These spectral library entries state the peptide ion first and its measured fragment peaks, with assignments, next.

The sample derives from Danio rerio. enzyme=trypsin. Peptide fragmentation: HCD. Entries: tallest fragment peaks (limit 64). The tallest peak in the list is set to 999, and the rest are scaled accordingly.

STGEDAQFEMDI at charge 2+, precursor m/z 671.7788
141.10 61, 143.08 109, 159.08 87, 161.09 190 a2+,
166.09 56, 167.08 82, 171.08 80 b2-H2O+, 185.09 79,
187.07 217, 187.11 101, 189.09 197 b2+, 200.10 112,
201.07 77, 201.12 599, 212.09 154, 219.08 141,
227.22 66, 228.10 126 b3-H2O+, 229.12 163 y2-H2O+, 231.11 77,
233.10 80, 243.08 130, 247.08 513, 247.13 999 y2+,
249.12 169, 259.11 80, 276.14 91, 277.12 475,
288.12 71 int TGE, 302.10 196 int GED, 315.13 177 int DAQ, 357.14 72 b4-H2O+,
358.11 141 int EMD-H2O, 373.14 126 int GEDA, 375.15 98 b4+, 376.12 63 int EMD,
378.17 160 y3+, 388.15 109, 403.15 106 int TGED, 405.18 99 int QFE,
408.16 59 int FEM, 444.17 55 int EDAQ, 454.16 89, 455.14 75,
472.17 159 b5-H2O+, 487.26 139, 490.18 127 b5+, 501.20 74,
523.19 129 int FEMD, 525.20 165, 526.18 54, 543.21 153 b6-H2O+,
561.22 114 b6+, 578.24 110, 633.24 56, 653.25 126,
689.28 223 b7+, 800.32 65, 818.33 100 b8-H2O+, 836.34 166 b8+,
923.46 55, 929.37 58, 947.38 67 b9-H2O+, 965.39 102 b9+
Confidence: 0.99

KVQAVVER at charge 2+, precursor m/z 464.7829
101.07 17 Q immonium, 101.11 102 a1+, 102.09 17, 110.07 42,
112.09 35 R-NH3 immonium, 129.10 888, 142.77 15, 157.11 26 y1-H2O+,
158.09 20 y1-NH3+, 175.12 194 y1+, 183.15 148, 195.11 46,
200.10 24 int QA, 200.18 41 a2+, 210.16 51 b2-H2O+, 211.14 23 b2-NH3+,
212.14 35, 227.22 137, 228.14 29 int VQ, 228.17 79 b2+,
254.15 21, 269.13 25, 282.14 18, 299.17 77 int VQA,
303.66 16, 304.16 43 y2+, 311.21 37, 338.22 34 b3-H2O+,
339.20 30 b3-NH3+, 342.20 54 y6-H2O++, 353.22 23, 356.23 21 b3+,
381.21 17, 386.21 29 y3-NH3+, 386.36 16, 398.24 34 int VQAV,
400.23 18, 403.23 78 y3+, 432.24 45, 432.57 23,
438.24 36, 447.75 22, 456.27 86 p-NH3++, 456.75 34,
502.30 144 y4+, 543.33 25, 547.32 17, 556.32 19,
573.34 379 y5+, 573.39 27, 588.06 16, 642.32 26,
683.39 90 y6-H2O+, 684.37 163 y6-NH3+, 701.32 34, 701.40 999 y6+,
727.41 32, 754.45 16 b7+, 755.41 16, 765.43 22,
773.42 42, 800.46 622 y7+, 810.45 59, 850.22 16
Confidence: 0.99